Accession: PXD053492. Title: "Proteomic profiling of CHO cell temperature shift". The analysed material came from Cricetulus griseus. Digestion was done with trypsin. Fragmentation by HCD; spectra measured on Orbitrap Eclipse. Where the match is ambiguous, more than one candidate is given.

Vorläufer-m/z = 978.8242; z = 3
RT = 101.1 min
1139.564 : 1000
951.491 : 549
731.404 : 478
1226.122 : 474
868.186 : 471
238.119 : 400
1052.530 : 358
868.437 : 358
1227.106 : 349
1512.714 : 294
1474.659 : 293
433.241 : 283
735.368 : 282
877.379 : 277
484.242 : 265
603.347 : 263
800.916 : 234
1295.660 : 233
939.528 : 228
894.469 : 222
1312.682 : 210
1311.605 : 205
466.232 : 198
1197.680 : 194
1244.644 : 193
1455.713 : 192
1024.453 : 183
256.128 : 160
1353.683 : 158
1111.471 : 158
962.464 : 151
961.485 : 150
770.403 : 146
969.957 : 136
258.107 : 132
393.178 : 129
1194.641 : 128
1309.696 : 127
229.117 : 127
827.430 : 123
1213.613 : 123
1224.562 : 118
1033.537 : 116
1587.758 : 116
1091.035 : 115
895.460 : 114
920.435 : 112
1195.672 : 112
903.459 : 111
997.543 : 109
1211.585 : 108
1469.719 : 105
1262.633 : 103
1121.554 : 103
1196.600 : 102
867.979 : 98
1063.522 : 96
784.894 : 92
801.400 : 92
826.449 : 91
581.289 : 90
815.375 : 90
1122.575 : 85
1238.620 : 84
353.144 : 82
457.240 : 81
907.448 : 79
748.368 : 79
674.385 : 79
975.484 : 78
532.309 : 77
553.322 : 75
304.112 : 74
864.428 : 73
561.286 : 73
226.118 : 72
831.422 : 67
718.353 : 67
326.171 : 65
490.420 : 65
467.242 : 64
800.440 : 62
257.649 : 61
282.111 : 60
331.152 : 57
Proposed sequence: IDPSAPLDKVC[+57.0215]LLGC[+57.0215]GVSTGYGAAVNTAK
Est. probability: 0.99
Runners-up: nothing close
Mods: carbamidomethylation on C11 and carbamidomethylation on C15 | Calculated mass: 2933.4627 Da | Precursor mass error: -4.1 ppm | Bonds covered: 17 of 28 | Precursor neutral mass: 2933.451 Da | Residues whose order the peaks leave open: I1-D2, S4-A5, L7-C11, G14-C15, G16-V17, N26-K29
Labelled peaks:
| m/z | ion |
|---|---|
| 1139.564 | y12 |
| 951.491 | y10 |
| 731.404 | y8 |
| 1226.122 | y24++ |
| 238.119 | internal PSA-H2O |
| 1052.530 | y11 |
| 1512.714 | y16 |
| 433.241 | y4 |
| 484.242 | b5 |
| 603.347 | y6 |
| 1295.660 | y14 |
| 894.469 | y9 |
| 466.232 | b5-H2O |
| 256.128 | internal PSA |
| 1353.683 | y27++ |
| 1309.696 | b12 |
| 229.117 | b2 |
| 1121.554 | y12-H2O |
| 1196.600 | b11 |
| 581.289 | b6 |
| 674.385 | y7 |
| 532.309 | y5 |
| 561.286 | y12-H2O++ |
| 326.171 | b3 |
| 467.242 | y10-H2O++ |
| 257.649 | y5-H2O++ |